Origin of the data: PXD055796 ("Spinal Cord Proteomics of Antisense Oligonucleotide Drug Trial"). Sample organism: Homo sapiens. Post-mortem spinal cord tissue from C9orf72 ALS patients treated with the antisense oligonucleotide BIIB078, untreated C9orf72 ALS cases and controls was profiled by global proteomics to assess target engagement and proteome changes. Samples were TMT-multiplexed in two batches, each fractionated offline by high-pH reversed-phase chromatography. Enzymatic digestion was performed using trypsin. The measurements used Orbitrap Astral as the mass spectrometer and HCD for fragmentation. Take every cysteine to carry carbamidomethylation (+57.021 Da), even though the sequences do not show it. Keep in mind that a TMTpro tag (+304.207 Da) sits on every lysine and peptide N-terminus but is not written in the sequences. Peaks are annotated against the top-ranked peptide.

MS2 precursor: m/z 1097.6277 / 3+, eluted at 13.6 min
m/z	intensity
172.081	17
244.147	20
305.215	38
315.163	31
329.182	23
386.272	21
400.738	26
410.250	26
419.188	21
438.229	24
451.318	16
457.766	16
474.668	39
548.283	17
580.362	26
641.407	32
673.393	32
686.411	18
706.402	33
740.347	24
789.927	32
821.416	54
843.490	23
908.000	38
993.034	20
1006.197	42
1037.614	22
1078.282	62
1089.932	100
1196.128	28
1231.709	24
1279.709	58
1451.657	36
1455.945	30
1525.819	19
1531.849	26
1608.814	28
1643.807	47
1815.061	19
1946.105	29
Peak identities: 305.215 (intact tag), 908.000 (y10-H2O 2+), 706.402 (b4), 1946.105 (y11), 580.362 (y2), 843.490 (y9 2+)
Ranked matches: {"QATTIIADNIIFLSDQTKEKE": "low"}